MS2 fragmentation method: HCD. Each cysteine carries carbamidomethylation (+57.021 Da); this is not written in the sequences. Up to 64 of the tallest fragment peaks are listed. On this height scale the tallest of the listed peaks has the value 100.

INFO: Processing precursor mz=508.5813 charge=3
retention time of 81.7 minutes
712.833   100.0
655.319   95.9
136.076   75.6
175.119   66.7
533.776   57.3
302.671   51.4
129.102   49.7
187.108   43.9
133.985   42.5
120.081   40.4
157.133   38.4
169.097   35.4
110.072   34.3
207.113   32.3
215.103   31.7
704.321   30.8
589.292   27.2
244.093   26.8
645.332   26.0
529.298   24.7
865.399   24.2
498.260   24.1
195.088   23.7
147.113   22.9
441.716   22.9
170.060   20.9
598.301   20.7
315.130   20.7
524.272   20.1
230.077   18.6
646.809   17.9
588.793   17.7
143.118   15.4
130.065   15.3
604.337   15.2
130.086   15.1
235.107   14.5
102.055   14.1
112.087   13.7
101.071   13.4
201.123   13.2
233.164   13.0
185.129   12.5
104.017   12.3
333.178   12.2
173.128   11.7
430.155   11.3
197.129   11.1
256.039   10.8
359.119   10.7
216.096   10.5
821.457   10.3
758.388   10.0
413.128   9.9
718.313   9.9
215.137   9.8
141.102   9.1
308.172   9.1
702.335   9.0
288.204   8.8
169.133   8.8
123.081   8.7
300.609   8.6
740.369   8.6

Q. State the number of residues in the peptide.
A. It contains 12 residues.

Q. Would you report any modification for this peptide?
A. No reportable modification.

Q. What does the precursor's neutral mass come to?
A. M = (m/z − 1.00728) × 3 = 1522.722 Da.

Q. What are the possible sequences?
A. VDNEAIYDICRR - 99%

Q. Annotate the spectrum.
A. imm(E) (102.055), imm(R-NH3) (112.087), imm(Y) (136.076), int(AI-CO) (157.133), y1 (175.119), int(AI) (185.129), a2 (187.108), b2 (215.103), int(NE-CO) (216.096), int(DN) (230.077), int(NE) (244.093), y4++ (302.671), int(NEA) (315.130), int(DNE) (359.119), int(DNEA) (430.155), y6++ (441.716), y7++ (498.260), y8++ (533.776), y9-H2O++ (589.292), y9++ (598.301), y4 (604.337), y10-NH3++ (646.809), y10++ (655.319), y5-NH3 (702.335), y11-NH3++ (704.321), y11++ (712.833), y6-NH3 (865.399)

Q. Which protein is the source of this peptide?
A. Tubulin alpha-1A chain (TUBA1A, Q71U36), residues 204 to 215; it is shared, with other genes numbering 7.

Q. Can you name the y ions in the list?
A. y1, y4, y6, y7, y8, y9, y10 and y11.

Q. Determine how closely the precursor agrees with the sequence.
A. Calc. m/z 508.5806, error +1.5 ppm.

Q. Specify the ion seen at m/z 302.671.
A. What appears at m/z 302.671 is y4++, namely the last 4 residues (ICRR), charge 2+.